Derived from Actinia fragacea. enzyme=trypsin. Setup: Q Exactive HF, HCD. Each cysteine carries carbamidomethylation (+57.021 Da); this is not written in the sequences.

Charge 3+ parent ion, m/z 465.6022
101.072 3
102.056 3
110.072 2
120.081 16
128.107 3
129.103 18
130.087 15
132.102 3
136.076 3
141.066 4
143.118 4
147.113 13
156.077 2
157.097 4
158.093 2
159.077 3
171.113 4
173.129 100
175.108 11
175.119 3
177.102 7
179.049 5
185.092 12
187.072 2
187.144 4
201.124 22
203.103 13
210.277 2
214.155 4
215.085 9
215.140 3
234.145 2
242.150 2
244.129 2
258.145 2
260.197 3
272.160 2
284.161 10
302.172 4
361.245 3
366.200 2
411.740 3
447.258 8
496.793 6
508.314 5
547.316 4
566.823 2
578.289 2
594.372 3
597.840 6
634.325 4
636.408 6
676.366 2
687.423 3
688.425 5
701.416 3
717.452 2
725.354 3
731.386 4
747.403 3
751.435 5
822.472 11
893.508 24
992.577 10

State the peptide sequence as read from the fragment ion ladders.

The neutral mass is 1393.785 Da for the 3+ precursor at m/z 465.6022.

Reading from the C-terminal end, the y series starts at water plus a proton (19.018):
y1 147.113: +128.095 = K
y2 260.197: +113.084 = L/I
y3 361.245: +101.048 = T
y4 508.314: +147.069 = F
y5 636.408: +128.094 = K
y6 751.435: +115.027 = D
y7 822.472: +71.037 = A
y8 893.508: +71.036 = A
y9 992.577: +99.069 = V
Gap between the last y ion and the whole peptide (MH+): 402.22 = unidentified residues

From the N-terminus, the b series, with one proton (1.007) as its origin:
b2 201.124: +200.117 = a gap that may be L/I + S, or T + V (this step gives no order)
b3 302.172: +101.048 = T

Given the precursor mass, the b ion at 302.172 and the y ion at 992.577 break bonds that are 101.05 apart: T

Sequence with mass gaps: <gap 200.117>TTVAADKFTLK. L is written for L/I.

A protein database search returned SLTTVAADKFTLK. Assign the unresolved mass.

SL accounts for the 200.117 gap (calc. 200.116).
The whole peptide comes to 1393.782 Da, against 1393.785 measured.

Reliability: 0.99
Peak labels:
| m/z | ion |
|---|---|
| 120.081 | immonium F |
| 129.103 | y_1-H2O |
| 130.087 | y_1-NH3 |
| 143.118 | internal VA-CO |
| 147.113 | y_1 |
| 159.077 | internal AD-CO |
| 171.113 | internal VA |
| 173.129 | a_2 |
| 175.108 | internal TT-CO |
| 185.092 | internal TT-H2O |
| 187.072 | internal AD |
| 187.144 | internal LT-CO |
| 201.124 | b_2 |
| 203.103 | internal TT |
| 215.140 | internal LT |
| 242.150 | internal VAA |
| 244.129 | internal DK |
| 260.197 | y_2 |
| 272.160 | internal TVA |
| 284.161 | b_3-H2O |
| 302.172 | b_3 |
| 361.245 | y_3 |
| 411.740 | y_7++ |
| 447.258 | y_8++ |
| 496.793 | y_9++ |
| 508.314 | y_4 |
| 547.316 | y_10++ |
| 597.840 | y_11++ |
| 636.408 | y_5 |
| 751.435 | y_6 |
| 822.472 | y_7 |
| 893.508 | y_8 |
| 992.577 | y_9 |